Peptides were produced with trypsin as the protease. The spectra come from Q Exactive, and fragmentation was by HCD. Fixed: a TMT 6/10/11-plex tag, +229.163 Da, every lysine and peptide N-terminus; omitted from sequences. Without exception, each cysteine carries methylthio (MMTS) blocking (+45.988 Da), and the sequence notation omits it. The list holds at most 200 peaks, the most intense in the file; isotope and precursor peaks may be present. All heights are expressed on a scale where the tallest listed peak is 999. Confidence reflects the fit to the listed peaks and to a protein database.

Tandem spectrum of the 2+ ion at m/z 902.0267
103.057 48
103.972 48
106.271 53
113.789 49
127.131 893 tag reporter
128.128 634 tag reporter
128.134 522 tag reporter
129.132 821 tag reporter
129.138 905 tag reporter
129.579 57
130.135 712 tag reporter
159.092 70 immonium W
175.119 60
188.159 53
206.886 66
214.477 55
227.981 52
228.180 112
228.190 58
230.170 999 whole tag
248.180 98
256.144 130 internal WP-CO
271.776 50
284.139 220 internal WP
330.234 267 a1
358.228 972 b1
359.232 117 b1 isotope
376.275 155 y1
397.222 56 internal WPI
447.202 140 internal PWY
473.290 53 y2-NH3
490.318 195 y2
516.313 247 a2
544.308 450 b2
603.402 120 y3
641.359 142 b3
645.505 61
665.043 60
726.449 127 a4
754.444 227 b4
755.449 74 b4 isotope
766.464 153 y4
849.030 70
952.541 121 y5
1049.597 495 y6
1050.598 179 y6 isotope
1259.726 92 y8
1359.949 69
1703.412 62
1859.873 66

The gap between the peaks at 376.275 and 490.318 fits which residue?
The gap comes to 114.043. The residue that fits is asparagine (N), residue mass 114.043.

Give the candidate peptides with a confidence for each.
QWPIPWYLNK (prob. 0.99)

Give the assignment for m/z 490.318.
Peak at m/z 490.318, assigned y2: the last 2 residues (NK), charge 1+.

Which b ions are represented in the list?
b1, b2, b3 and b4.